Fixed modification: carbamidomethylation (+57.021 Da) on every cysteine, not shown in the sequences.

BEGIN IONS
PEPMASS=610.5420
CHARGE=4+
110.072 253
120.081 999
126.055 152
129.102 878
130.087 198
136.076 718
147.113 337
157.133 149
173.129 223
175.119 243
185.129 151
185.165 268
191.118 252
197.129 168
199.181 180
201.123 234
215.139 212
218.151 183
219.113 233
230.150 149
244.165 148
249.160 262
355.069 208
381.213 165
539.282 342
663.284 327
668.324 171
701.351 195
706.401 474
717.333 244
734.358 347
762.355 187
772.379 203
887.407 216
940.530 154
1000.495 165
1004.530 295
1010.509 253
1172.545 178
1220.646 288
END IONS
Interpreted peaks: immonium H at 110.072; immonium F at 120.081; y1-H2O at 129.102; y1-NH3 at 130.087; immonium Y at 136.076; y1 at 147.113; y2-NH3 at 201.123; y2 at 218.151; int. TK at 230.150; y3 at 381.213; y5 at 539.282; b7 at 663.284; y6 at 668.324; y12++ at 701.351; a8 at 734.358; b8 at 762.355; y10 at 1172.545
Matches:
1) APEHGGNVEFTKFEDLESAYAK, probability 90%
Error: -0.1 ppm
Bonds covered: 9 of 21
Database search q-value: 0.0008
Source protein: Tyrosine--tRNA ligase (LOC126913064, A0A2H1V1Y3)
Location: 280-301
Precursor neutral mass: 2438.139 Da
Order not fixed by the main ion series: A1-N7, E9-F10, T11-K12, F13-L16, S18-A19

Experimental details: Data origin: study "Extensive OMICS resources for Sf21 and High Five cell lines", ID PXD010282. Organisms in this study: Spodoptera frugiperda and Trichoplusia ni. Experimental condition: strain: Sf21; material: cells; extract: tryptic peptides, high pH reversed-phase prefractionated; method: MaxQuant Andromeda peak list, HCD FTMS. The digesting enzyme was trypsin. Multiply charged fragments may be listed at their singly charged m/z, since the data were charge-deconvoluted.